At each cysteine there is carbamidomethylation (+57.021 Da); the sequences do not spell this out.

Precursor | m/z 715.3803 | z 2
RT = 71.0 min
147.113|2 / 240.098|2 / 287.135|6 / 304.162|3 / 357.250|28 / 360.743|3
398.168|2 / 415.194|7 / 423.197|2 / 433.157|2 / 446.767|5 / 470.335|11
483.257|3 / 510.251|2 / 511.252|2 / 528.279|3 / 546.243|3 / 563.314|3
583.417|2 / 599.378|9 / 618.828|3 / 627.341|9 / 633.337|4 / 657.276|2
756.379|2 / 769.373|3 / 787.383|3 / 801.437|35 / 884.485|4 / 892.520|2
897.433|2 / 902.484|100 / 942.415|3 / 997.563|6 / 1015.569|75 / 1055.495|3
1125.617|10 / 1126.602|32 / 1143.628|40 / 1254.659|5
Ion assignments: {"147.113": "y1", "357.250": "y3", "470.335": "y4", "599.378": "y5", "801.437": "y7", "902.484": "y8", "1015.569": "y9", "1143.628": "y10", "287.135": "b3", "415.194": "b4", "528.279": "b5", "997.563": "y9-H2O", "1125.617": "y10-H2O", "1126.602": "y10-NH3", "563.314": "y10-H2O(2+)", "1254.659": "y11-NH3", "627.341": "y11-H2O(2+)", "398.168": "b4-NH3", "511.252": "b5-NH3", "942.415": "b9-H2O", "1055.495": "b10-H2O", "433.157": "TSDQ[+0.9840] internal"}
Peptide call: TGQQLTSDQ[+0.9840]LPIK
Chance of being right: 0.99
Mods: deamidation on Q9 | Calculated monoisotopic mass: 1428.7460 Da | Mass error: +0.0 ppm | Intensity explained: 88% | Cleavages seen: 8 of 12 | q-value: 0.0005 | Organism: Homo sapiens | Order taken from the database: T1-Q3, S7-D8, P11-I12

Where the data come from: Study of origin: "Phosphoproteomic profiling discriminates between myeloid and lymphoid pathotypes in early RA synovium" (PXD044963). The sample is from Homo sapiens. Protein cleavage by trypsin. MS instrument: Q Exactive.